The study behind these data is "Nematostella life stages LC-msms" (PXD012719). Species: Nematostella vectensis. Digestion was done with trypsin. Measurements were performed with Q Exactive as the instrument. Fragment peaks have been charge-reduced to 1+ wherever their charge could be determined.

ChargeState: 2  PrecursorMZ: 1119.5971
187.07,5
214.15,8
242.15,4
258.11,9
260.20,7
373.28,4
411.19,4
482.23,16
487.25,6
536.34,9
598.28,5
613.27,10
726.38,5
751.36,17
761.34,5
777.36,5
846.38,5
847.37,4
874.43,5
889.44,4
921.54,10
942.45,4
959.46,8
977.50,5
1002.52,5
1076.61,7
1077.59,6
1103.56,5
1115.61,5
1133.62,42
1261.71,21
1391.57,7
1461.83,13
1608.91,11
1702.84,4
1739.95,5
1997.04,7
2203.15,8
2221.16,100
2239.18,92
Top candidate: QIGEAMFSIKPDTGQVYLIK (0.99)
Modified residues: none
Chemical formula: C102H164N24O30S
Explained intensity: 44%
Cleavages seen: 10 of 19
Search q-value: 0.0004
Ions assigned: {"y2": 260.20, "y3": 373.28, "y4": 536.34, "y8": 921.54, "y10": 1133.62, "y11": 1261.71, "y13": 1461.83, "y14": 1608.91, "y15": 1739.95, "y18": 1997.04, "b2": 242.15, "b7": 777.36, "b16": 1702.84, "y10-H2O": 1115.61, "b4-NH3": 411.19, "b5-NH3": 482.23, "b6-NH3": 613.27, "b8-H2O": 846.38, "b8-NH3": 847.37, "b9-H2O": 959.46, "a2": 214.15, "int GE": 187.07, "int GEA": 258.11, "int PDTGQV": 598.28}